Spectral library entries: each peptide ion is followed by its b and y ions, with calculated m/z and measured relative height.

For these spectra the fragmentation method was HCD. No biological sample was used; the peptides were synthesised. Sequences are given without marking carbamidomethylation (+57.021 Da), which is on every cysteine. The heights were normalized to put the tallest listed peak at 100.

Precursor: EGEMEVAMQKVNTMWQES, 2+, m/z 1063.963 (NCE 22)
106.0499 10 y1
187.0713 6 b2
235.0925 6 y2
316.1139 30 b3
363.1510 92 y3
447.1544 19 b4
549.2303 100 y4
576.1970 44 b5
675.2654 58 b6
680.2708 21 y5
724.3314 18 b13^2
746.3026 51 b7
776.3683 4 y13^2
781.3185 16 y6
789.8517 9 b14^2
877.3430 40 b8
882.8913 23 b15^2
895.3615 20 y7
946.9206 34 b16^2
994.4299 14 y8
1005.4016 37 b9
1011.4419 40 b17^2
1122.5248 44 y9
1133.4966 19 b10
1232.5649 60 b11
1250.5834 35 y10
1346.6079 37 b12
1381.6239 50 y11
1447.6555 27 b13
1452.6610 73 y12
1551.7294 25 y13
1578.6960 54 b14
1680.7720 12 y14
1764.7754 30 b15
1811.8125 3 y15

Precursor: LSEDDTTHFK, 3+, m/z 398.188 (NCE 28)
147.1128 28 y1
201.1234 18 b2
294.1812 34 y2
317.1714 9 y5^2
374.6848 13 y6^2
431.2401 27 y3
432.1983 16 y7^2
496.7196 14 y8^2
532.2878 30 y4
540.2357 56 y9^2
633.3355 32 y5
748.3624 39 y6
863.3893 100 y7

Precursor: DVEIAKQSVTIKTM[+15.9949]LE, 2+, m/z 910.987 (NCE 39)
148.0604 6 y1
215.1026 75 b2
261.1445 4 y2
344.1452 100 b3
408.1799 3 y3
457.2293 20 b4
509.2276 2 y4
528.2664 7 b5
637.3225 12 y5
656.3614 1 b6
750.4066 2 y6
784.4199 6 b7
851.4543 1 y7
871.4520 3 b8
970.5204 2 b9
1037.5547 2 y9

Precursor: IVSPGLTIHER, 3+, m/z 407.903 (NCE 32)
175.1190 24 y1
213.1598 28 b2
221.1139 4 y3^2
277.6559 3 y4^2
300.1918 3 b3
304.1616 14 y2
328.1797 7 y5^2
384.7218 8 y6^2
413.2325 16 y7^2
441.2205 46 y3
461.7589 72 y8^2
505.2749 14 y9^2
524.2953 1 b10^2
554.3045 40 y4
655.3522 100 y5
768.4363 28 y6
825.4577 96 y7
922.5105 15 y8
1009.5425 1 y9

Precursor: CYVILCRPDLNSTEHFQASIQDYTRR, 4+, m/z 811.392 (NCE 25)
175.1190 7 y1
298.1692 5 y4^2
324.1013 67 b2
423.1697 54 b3
507.9234 3 y12^3
536.2537 11 b4
595.3311 5 y4
649.3378 3 b5
692.8521 4 y11^2
761.3815 10 y12^2
802.3841 10 b20^3
825.9028 4 y13^2
861.4029 4 b14^2
865.4103 32 y21^3
876.4266 3 y14^2
903.1050 68 y22^3
940.7997 100 y23^3
973.8225 97 y24^3
976.9641 4 y16^2
1028.1770 6 y25^3
1033.5061 6 y17^2

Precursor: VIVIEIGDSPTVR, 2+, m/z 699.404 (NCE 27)
175.1190 3 y1
213.1598 68 b2
312.2282 60 b3
422.7298 2 y8^2
425.3122 16 b4
472.2878 12 y4
487.2511 2 y9^2
543.7931 4 y10^2
554.3548 35 b5
559.3198 30 y5
593.3273 4 y11^2
667.4389 9 b6
674.3468 21 y6
724.4603 2 b7
731.3682 100 y7
839.4873 1 b8
844.4523 65 y8
926.5193 1 b9
973.4949 79 y9
1086.5790 54 y10
1185.6473 34 y11